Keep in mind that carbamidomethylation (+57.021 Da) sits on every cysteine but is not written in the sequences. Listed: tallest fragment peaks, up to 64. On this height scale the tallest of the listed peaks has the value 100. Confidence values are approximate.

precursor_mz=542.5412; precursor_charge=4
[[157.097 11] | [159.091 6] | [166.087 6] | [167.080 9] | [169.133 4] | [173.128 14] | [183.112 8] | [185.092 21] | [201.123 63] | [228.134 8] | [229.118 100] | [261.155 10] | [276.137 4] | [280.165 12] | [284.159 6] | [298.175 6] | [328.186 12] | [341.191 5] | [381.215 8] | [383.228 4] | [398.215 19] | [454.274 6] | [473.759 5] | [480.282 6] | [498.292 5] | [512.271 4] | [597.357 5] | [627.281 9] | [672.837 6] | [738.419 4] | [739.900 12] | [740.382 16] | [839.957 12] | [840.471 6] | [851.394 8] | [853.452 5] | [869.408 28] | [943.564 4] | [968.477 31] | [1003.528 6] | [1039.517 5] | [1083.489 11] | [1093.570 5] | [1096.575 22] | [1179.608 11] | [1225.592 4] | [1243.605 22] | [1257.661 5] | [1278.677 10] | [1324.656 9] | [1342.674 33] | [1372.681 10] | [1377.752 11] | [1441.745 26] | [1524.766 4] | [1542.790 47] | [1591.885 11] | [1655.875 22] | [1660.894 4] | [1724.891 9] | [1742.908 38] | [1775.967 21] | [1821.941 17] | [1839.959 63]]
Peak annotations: 157.097: int PS-CO; 167.080: int PS-H2O; 185.092: int PS; 201.123: a2; 228.134: int LN; 229.118: b2; 261.155: y2; 276.137: int M[Oxidation]K; 280.165: int PSI-H2O; 284.159: int VPS; 298.175: int PSI; 328.186: b3; 398.215: y3; 498.292: int PSITV; 512.271: b5; 597.357: int PSITVV; 627.281: y5; 851.394: y7-H2O; 869.408: y7; 968.477: y8; 1096.575: y9; 1179.608: y10-CH4SO; 1225.592: y10-H2O; 1243.605: y10; 1278.677: y11-CH4SO; 1324.656: y11-H2O; 1342.674: y11; 1377.752: y12-CH4SO; 1441.745: y12; 1542.790: y13; 1591.885: y14-CH4SO; 1655.875: y14; 1724.891: y15-H2O; 1742.908: y15; 1775.967: y16-CH4SO; 1821.941: y16-H2O; 1839.959: y16
Proposed peptides:
  VEVPSITVVM[Oxidation]KVELNDHNK, probability 99%
Modifications: oxidation on M10
Elemental formula: C94H159N25O31S
Theoretical neutral mass: 2166.1355 Da
Precursor error: +0.1 ppm
Bonds covered: 14 of 18
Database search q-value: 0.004
Observed mass: 2166.136 Da

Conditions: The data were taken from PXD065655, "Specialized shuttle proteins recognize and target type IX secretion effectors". Derived from Flavobacterium johnsoniae. The enzyme used for digestion was trypsin. Recorded on Q Exactive Plus. Peaks come from MaxQuant's processed lists, in which most multiply charged fragments are given as 1+.